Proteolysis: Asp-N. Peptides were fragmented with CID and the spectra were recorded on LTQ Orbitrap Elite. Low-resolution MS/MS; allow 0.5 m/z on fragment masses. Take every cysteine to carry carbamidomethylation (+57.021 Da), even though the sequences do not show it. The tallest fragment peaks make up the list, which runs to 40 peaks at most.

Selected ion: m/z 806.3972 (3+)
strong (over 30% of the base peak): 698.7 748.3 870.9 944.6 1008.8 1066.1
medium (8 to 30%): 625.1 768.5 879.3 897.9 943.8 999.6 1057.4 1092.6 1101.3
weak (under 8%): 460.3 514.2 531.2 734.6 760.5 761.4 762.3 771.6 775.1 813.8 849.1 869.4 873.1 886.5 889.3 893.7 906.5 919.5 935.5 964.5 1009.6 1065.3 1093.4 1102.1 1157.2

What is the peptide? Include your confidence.
DTANEFNMVFSEIPLRLFHH (almost certain)

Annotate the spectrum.
919.5	y7
625.1	y10²⁺
698.7	y11²⁺
748.3	y12²⁺
813.8	y13²⁺
870.9	y14²⁺
943.8	y15²⁺
1008.8	y16²⁺
1101.3	y18²⁺
768.5	y19³⁺
531.2	b5
999.6	y16-H2O²⁺
514.2	b5-NH3

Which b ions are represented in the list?
b5.

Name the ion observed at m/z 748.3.
m/z 748.3, ion y12²⁺, the last 12 residues (VFSEIPLRLFHH), charge 2+.